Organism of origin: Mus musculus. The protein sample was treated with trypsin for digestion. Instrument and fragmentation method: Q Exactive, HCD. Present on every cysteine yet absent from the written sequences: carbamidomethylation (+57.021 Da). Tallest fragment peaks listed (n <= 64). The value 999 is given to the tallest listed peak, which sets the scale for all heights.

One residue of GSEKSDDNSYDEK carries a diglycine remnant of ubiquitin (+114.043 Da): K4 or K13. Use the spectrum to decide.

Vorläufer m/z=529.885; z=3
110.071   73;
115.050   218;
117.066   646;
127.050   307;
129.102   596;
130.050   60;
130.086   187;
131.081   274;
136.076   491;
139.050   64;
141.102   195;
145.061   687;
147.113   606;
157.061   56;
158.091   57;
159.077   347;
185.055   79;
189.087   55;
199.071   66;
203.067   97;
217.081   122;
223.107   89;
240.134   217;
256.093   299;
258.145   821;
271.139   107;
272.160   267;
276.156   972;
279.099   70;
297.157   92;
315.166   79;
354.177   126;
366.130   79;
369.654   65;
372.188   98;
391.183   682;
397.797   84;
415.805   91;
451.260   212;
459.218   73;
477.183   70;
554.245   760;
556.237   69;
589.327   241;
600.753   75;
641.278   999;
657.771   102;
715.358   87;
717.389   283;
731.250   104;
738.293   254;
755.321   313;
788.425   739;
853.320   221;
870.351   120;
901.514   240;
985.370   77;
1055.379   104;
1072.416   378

Result: site K4, GSEK[+114.0429]SDDNSYDEK. The site that agrees with y2 at 276.156, y4 at 554.245 and y5 at 641.278 is K4 and not K13.

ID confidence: high
Fragment annotation: 147.113 [y1], 276.156 [y2], 391.183 [y3], 554.245 [y4], 641.278 [y5], 755.321 [y6], 870.351 [y7], 985.370 [y8], 1072.416 [y9], 657.771 [y10++], 145.061 [b2], 129.102 [y1-H2O], 130.086 [y1-NH3], 258.145 [y2-H2O], 738.293 [y6-NH3], 369.654 [y6-NH3++], 853.320 [y7-NH3], 1055.379 [y9-NH3], 127.050 [b2-H2O], 256.093 [b3-H2O], 117.066 [a2], 185.055 [internal SD-H2O], 189.087 [internal SE-CO], 199.071 [internal SE-H2O], 203.067 [internal SD], 217.081 [internal SE], 279.099 [internal YD], 354.177 [internal EK[+114.0429]-H2O], 366.130 [internal SYD], 372.188 [internal EK[+114.0429]], 459.218 [internal SEK[+114.0429]], 136.076 [imm(Y)]